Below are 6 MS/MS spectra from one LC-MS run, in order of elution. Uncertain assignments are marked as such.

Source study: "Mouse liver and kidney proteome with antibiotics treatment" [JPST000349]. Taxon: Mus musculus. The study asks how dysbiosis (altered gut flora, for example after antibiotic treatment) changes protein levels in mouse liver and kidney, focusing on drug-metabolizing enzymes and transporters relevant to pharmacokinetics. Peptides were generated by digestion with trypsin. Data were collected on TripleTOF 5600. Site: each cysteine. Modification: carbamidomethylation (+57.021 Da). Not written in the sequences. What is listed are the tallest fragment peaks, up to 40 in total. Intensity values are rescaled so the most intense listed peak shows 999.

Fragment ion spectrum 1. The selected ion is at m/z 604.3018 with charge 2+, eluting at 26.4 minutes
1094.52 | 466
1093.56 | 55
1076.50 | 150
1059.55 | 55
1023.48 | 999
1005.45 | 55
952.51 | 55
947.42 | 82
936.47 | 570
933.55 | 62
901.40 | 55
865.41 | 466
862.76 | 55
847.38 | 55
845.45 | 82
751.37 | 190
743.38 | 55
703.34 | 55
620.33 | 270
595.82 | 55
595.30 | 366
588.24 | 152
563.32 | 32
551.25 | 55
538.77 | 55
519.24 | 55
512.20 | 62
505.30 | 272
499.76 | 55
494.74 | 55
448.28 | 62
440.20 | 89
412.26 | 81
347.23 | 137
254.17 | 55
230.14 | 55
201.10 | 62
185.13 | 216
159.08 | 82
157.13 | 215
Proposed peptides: {"IASANMDGTSLK": "very high, 99%"}
Formula: C49H86N14O19S
Calculated mass: 1206.5914 Da
Species: Mus musculus
Residues whose order the peaks leave open: S3-A4, S10-K12
Peak labels:
mz,ion
1023.48,y10
865.41,y8
1094.52,y11
595.30,precursor-H2O^2
505.30,y5
620.33,y6
185.13,b2
157.13,a2
751.37,y7
1076.50,y11-H2O
347.23,y3
159.08,internal AS
448.28,y4
538.77,y11-H2O^2

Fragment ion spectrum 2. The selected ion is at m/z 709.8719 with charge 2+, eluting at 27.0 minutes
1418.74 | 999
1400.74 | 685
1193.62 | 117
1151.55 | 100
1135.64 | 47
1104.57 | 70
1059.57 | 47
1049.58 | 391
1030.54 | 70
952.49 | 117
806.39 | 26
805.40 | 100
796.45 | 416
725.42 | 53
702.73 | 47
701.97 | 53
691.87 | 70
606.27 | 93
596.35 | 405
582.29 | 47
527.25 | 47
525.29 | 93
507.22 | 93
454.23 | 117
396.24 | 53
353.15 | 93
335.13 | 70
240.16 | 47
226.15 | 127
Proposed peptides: {"QPGSPGVAEPGAPVR": "high, 90%"}
Formula: C61H99N19O20
Calculated mass: 1417.7314 Da
Species: Mus musculus
Residues whose order the peaks leave open: Q1-P2, G3-S4, P5-E9, P10-R15
Peak labels:
mz,ion
1418.74,precursor
596.35,y6
1049.58,y11
1193.62,y13
454.23,internal PGVAE
353.15,b4-NH3
507.22,b6-NH3
525.29,y11^2

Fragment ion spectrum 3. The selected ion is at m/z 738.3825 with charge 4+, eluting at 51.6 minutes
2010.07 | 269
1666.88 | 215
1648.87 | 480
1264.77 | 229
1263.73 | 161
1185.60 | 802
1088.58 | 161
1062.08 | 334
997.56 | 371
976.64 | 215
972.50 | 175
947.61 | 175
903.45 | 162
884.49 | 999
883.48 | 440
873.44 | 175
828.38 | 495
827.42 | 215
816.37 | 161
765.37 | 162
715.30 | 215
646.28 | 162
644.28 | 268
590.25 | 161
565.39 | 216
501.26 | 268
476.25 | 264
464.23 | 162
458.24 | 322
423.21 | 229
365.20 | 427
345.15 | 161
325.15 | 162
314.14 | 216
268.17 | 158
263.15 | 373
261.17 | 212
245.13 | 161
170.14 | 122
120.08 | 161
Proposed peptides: {"NNHGHIVTVASAAGHTVVPFLLAYCSSK": "low, 60%", "something unlisted": "low, 40%"}
Peak labels:
mz,ion
1185.60,y10
828.38,y7
883.48,b18^2
1062.08,b21^2
2010.07,b20
644.28,y5
715.30,y6
1666.88,b17
873.44,b8
972.50,b9

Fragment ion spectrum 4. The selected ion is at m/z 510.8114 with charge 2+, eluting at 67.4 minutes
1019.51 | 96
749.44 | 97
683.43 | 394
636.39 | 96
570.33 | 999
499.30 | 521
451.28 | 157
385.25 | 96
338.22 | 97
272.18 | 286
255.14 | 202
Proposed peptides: {"[Gln->pyro-Glu]-QLLLANIPR": "very high, 99%"}
Formula: C47H81N13O12
Calculated mass: 1019.6128 Da
Species: Mus musculus
Residues whose order the peaks leave open: Q1-L4, A5-N6, P8-R9
Peak labels:
mz,ion
570.33,y5
255.14,y2-NH3
451.28,b4
749.44,b7
385.25,y3

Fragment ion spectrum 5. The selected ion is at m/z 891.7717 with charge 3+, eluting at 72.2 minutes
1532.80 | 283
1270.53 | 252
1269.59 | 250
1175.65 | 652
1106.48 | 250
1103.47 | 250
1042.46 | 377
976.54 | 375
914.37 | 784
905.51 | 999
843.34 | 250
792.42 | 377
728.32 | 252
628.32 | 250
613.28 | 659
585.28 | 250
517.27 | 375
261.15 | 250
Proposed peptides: {"DPDTAIDDAQVELDAQALFQAGELK": "high, 90%"}
Formula: C115H181N29O44
Calculated mass: 2672.2817 Da
Species: Mus musculus
Residues whose order the peaks leave open: D1-I6, Q10-V11, L13-D14, A15-Q16, F19-K25
Peak labels:
mz,ion
905.51,y8
914.37,b9
613.28,b6
1175.65,y11
792.42,y7
976.54,y9
1532.80,y14
728.32,b7
1270.53,b12
585.28,a6
628.32,y6-NH3
843.34,b8

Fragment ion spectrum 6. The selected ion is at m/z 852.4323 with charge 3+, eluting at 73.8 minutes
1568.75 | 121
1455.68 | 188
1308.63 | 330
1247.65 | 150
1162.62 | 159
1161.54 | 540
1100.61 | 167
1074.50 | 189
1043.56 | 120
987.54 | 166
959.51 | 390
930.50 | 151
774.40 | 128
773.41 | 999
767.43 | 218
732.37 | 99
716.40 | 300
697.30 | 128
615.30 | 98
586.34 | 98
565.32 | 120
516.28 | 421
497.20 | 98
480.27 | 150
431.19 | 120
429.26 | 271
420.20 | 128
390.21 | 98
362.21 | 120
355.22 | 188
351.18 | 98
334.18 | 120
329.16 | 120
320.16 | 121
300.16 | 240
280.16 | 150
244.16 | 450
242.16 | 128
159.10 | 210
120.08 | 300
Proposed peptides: {"GIALDPTVGYLFFSDWGSLSGQPK": "high, 90%"}
Formula: C120H175N27O35
Calculated mass: 2554.2744 Da
Species: Mus musculus
Residues whose order the peaks leave open: G1-V8, G9-Y10, S14-D15, S18-L19, S20-Q22, P23-K24
Peak labels:
mz,ion
773.41,y8
1161.54,y11
244.16,y2
516.28,y5
959.51,y9
1308.63,y12
120.08,imm(F)
716.40,y7
300.16,internal ALD
767.43,b8
1455.68,y13
1100.61,b11
1247.65,b12
1568.75,y14
320.16,internal VGY
334.18,internal GYL
497.20,internal FFSD